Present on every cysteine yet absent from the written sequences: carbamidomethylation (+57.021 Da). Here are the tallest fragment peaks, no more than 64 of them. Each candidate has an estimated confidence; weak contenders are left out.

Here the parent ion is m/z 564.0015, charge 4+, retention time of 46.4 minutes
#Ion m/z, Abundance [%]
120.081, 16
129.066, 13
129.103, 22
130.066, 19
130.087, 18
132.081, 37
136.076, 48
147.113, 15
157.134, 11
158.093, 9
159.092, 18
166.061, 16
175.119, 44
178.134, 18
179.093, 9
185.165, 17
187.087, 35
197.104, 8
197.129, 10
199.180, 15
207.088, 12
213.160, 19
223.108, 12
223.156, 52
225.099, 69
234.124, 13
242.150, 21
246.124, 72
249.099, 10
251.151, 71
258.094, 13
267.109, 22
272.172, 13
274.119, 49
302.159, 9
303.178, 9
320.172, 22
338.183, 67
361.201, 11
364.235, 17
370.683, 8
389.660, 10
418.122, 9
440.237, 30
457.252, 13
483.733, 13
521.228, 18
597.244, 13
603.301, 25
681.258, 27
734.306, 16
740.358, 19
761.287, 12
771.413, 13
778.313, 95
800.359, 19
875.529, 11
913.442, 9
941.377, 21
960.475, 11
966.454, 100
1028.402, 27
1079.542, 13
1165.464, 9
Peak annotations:
y1 +R: 175.119
y2 +W: 361.201
y3 +C: 521.228
y4 +C: 681.258
y5 +P: 778.313
y5++: 389.660
y6 +Y: 941.377
y7 +S: 1028.402
y8 +H: 1165.464
b2 +GA: 129.066
b3 +L: 242.150
b9: 960.475
y1-NH3: 158.093
y5-NH3: 761.287
int(LLH): 364.235
int(PCC): 418.122
imm Y: 136.076
imm W: 159.092
Assignment: GALLHHEAMQHSYPCCWR
Reliability: 99%
Mods: only the fixed ones | Chemical formula: C97H141N31O26S3 | Bonds covered: 11 of 17 | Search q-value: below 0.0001 | Protein: Isoleucine--tRNA ligase (ileS, B4F2T5) | Precursor neutral mass: 2251.977 Da | Order not shown by the fragments: G1-A2, L4-M9

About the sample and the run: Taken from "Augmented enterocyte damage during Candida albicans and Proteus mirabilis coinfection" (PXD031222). Organisms in this study: Candida albicans and Proteus mirabilis HI4320. The sample: strain: HI4320; medium: KBM cell culture medium; treatment: none (unconditioned medium); time: 5 h. Digestion protease: trypsin. MS used: Q Exactive HF.